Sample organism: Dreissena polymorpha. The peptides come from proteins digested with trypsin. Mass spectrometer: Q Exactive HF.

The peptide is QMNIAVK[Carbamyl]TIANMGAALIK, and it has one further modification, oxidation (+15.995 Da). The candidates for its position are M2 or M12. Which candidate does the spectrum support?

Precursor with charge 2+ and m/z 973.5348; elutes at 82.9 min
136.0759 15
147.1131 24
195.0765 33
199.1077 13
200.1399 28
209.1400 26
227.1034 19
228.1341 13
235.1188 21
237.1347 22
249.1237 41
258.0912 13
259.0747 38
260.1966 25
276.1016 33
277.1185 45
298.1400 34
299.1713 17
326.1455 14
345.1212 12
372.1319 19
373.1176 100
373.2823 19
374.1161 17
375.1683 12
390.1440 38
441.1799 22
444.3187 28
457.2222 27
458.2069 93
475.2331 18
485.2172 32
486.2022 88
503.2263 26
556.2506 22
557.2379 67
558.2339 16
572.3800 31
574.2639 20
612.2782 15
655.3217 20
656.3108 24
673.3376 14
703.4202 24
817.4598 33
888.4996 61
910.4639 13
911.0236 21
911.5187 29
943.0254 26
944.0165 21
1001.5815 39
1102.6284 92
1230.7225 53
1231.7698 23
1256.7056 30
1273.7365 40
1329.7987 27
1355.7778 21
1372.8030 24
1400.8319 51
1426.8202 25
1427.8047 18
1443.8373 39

The modification sits at M2, so the peptide is QM[Oxidation]NIAVK[Carbamyl]TIANMGAALIK. With the modification on M2 there is a fit to y9+ at 888.4996, y11+ at 1102.6284 and y12+ at 1273.7365; with it on M12 there is not.

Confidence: 90%
What each peak is:
147.1131  y1+
200.1399  NI-CO internal
228.1341  NI internal
258.0912  b2-H2O+
259.0747  b2-NH3+
260.1966  y2+
276.1016  b2+
299.1713  NIA internal
326.1455  b3-CH4SO+
372.1319  b3-H2O+
373.1176  b3-NH3+
373.2823  y3+
375.1683  M[Oxidation]NI internal
390.1440  b3+
444.3187  y4+
475.2331  a4+
485.2172  b4-H2O+
486.2022  b4-NH3+
503.2263  b4+
556.2506  b5-H2O+
557.2379  b5-NH3+
572.3800  y6+
574.2639  b5+
655.3217  b6-H2O+
656.3108  b6-NH3+
673.3376  b6+
703.4202  y7+
817.4598  y8+
888.4996  y9+
1001.5815  y10+
1102.6284  y11+
1256.7056  y12-NH3+
1273.7365  y12+
1355.7778  y13-NH3+
1372.8030  y13+
1426.8202  y14-NH3+
1443.8373  y14+